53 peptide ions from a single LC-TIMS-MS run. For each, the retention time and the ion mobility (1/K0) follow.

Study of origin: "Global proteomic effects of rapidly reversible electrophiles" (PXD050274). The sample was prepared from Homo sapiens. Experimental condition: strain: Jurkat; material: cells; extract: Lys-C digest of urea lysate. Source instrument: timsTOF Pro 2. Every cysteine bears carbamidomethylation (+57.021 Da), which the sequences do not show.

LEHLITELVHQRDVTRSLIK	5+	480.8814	32.3	0.785
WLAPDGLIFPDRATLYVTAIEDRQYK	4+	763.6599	45.3	1.037
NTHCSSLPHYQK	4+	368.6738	15.4	0.721
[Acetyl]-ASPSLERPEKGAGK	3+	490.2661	17.9	0.776
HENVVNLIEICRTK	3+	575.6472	29.2	0.867
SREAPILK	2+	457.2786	17.4	0.835
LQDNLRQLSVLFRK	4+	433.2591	34.9	0.736
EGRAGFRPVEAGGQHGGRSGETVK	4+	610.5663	15.3	0.908
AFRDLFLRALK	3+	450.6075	35.9	0.765
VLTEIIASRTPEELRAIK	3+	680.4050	33.1	0.973
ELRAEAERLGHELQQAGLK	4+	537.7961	31.9	0.837
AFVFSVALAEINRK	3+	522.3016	41.4	0.850
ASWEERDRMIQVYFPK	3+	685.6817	33.9	0.927
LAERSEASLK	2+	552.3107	15.5	0.912
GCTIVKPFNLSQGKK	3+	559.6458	24.6	0.849
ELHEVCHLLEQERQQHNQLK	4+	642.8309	25.3	0.848
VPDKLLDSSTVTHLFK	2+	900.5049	32.6	1.141
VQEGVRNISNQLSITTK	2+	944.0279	27.4	1.169
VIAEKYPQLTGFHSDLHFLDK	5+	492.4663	35.1	0.874
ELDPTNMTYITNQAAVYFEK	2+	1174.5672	45.0	1.258
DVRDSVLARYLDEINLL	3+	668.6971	52.3	0.854
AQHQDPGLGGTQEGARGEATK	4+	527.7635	15.2	0.850
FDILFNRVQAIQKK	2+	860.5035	32.4	1.175
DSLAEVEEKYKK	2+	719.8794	23.3	1.018
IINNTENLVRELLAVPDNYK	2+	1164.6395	46.4	1.271
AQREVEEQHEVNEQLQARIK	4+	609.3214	22.5	0.877
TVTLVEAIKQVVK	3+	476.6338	40.0	0.810
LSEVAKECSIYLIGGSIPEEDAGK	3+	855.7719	35.3	1.090
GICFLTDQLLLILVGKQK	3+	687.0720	54.3	0.954
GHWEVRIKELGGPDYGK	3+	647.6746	27.2	0.889
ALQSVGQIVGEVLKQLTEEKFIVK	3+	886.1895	56.6	1.127
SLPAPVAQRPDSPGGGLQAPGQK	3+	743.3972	26.2	0.922
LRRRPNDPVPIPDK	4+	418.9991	18.7	0.781
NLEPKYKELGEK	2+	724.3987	19.5	1.030
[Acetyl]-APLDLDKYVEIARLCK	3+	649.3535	42.8	0.923
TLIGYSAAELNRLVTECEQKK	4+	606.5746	38.5	0.878
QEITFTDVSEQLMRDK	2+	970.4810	37.9	1.225
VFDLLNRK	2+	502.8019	28.8	0.869
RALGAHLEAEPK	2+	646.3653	17.0	0.980
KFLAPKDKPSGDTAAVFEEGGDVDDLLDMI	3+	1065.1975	46.0	1.086
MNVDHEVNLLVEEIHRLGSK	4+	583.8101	43.3	0.803
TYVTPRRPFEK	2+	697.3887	19.4	0.993
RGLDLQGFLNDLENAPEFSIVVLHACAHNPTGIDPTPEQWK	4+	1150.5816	53.6	1.184
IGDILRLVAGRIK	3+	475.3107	37.2	0.777
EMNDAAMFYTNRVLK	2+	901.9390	33.3	1.145
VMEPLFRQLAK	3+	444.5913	32.7	0.763
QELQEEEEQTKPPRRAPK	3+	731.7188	15.9	0.905
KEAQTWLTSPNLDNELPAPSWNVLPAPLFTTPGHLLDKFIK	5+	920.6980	52.0	1.150
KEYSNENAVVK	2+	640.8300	15.3	0.929
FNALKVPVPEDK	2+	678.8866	29.2	0.987
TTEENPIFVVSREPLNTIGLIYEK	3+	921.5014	46.2	1.004
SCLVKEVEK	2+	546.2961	18.5	0.910
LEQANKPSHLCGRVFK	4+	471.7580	18.6	0.824